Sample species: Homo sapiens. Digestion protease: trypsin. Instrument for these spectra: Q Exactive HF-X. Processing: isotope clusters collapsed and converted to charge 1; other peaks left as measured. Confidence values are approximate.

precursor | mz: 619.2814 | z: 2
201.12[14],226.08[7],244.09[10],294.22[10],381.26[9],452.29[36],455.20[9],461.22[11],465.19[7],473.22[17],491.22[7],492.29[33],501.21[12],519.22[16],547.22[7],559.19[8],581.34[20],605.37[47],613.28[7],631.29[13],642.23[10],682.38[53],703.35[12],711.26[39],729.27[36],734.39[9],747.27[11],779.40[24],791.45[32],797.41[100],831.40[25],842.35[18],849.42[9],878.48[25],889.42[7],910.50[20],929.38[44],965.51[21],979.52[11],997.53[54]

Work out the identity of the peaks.
m/z 294.22: y2
m/z 461.22: y3
m/z 703.35: y5
m/z 889.42: y6
m/z 492.29: y4-H3PO4
m/z 605.37: y5-H3PO4
m/z 791.45: y6-H3PO4
m/z 878.48: y7-H3PO4
m/z 965.51: y8-H3PO4
m/z 244.09: b3-H2O

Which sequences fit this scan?
SSSSWIES[Phospho]LR[Label:13C(6)] - 0.99

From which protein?
Phospholipid-transporting ATPase ID (ATP8B2, P98198), residues 1180 to 1189.